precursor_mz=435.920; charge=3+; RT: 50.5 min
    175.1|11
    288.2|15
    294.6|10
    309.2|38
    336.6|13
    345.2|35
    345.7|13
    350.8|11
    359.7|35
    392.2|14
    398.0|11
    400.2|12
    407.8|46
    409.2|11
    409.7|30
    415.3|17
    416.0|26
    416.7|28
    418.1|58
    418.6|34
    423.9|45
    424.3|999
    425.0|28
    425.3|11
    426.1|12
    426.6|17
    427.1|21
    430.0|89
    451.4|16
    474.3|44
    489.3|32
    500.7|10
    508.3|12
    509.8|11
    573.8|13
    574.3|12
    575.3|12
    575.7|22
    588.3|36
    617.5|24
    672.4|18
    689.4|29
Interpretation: [+304.2071]-LAQTNGELR - 0.99
Molecular formula: C49[13C]7H97N15[15N]2O18; Share of listed intensity explained: 20%; Bond coverage: 4 of 8; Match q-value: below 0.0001; Protein match: Uncharacterized protein (KY5_6405c, A0A291QIZ3); Position in protein: 219-227; Taxon: Streptomyces formicae; Precursor neutral mass: 1304.738 Da; Stretches of unproven order: L1-A2, G6-R9
Identified fragments: 430.0 [p-H2O^3+]; 407.8 [b5-H2O^2+]; 474.3 [y4]; 588.3 [y5]; 345.2 [y6^2+]; 359.7 [b4^2+]; 489.3 [b2]; 689.4 [y6]; 416.7 [b5^2+]; 617.5 [b3]

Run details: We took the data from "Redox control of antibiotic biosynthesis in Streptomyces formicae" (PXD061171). Taxonomy: Streptomyces formicae. Sample conditions: material: whole-cell biomass; medium: SFM agar; time: 5 days growth. Enzymatic digestion was performed using trypsin. Run on Orbitrap Eclipse, fragmented with CID. Fragment masses are of low resolution, good to about 0.5 m/z.